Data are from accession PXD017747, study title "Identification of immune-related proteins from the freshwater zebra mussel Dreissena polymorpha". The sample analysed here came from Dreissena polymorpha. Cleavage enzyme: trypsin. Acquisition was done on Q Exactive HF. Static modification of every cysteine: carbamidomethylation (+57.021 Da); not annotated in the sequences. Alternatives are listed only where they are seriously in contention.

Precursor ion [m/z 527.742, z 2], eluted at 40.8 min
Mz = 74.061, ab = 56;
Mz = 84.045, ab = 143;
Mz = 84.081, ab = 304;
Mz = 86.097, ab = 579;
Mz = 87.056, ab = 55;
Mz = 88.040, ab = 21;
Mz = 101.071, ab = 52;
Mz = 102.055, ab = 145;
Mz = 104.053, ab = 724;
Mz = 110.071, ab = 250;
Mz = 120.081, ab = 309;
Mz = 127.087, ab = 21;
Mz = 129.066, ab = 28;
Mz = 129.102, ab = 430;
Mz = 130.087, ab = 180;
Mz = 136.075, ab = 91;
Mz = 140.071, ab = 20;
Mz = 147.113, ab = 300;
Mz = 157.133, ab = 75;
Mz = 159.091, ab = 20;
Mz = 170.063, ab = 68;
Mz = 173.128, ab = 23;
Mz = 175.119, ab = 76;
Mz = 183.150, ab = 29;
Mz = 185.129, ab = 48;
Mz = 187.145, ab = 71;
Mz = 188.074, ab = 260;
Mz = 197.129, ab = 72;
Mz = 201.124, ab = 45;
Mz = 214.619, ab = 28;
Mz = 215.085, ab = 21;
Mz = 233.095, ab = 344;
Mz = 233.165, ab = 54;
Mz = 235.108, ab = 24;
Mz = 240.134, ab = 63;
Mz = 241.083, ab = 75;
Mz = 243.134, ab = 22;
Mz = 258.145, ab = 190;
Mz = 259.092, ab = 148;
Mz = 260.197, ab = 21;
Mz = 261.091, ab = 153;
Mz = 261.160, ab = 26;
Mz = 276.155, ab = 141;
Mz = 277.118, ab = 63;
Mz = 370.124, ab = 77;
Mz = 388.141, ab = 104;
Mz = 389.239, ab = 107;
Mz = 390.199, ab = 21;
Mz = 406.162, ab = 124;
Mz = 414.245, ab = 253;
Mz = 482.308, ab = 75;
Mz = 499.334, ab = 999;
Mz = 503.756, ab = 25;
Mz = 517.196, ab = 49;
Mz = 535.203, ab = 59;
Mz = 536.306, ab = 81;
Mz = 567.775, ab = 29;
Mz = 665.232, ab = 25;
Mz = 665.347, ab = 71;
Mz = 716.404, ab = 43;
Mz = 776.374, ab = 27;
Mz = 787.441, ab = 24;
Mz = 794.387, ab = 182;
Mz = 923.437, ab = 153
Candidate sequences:
1. MEEEFIEK, near certain
Mods: none
Calculated mass: 1053.4689 Da
Cleavages seen: 7 of 7
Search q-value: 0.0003
Observed mass: 1053.469 Da
Explained peaks:
ion	m/z
imm E-H2O	84.045
imm K-NH3	84.081
imm L/I	86.097
imm E	102.055
imm M	104.053
imm F	120.081
y1-H2O	129.102
y1-NH3	130.087
y1	147.113
a2	233.095
internal FI-CO	233.165
internal EE-H2O	241.083
internal IE	243.134
y2-H2O	258.145
internal EE	259.092
b2	261.091
internal FI	261.160
y2	276.155
internal EF	277.118
y3	389.239
internal EEF	406.162
internal EEEF	535.203
y4	536.306
y5	665.347
y6-H2O	776.374
y6	794.387
y7	923.437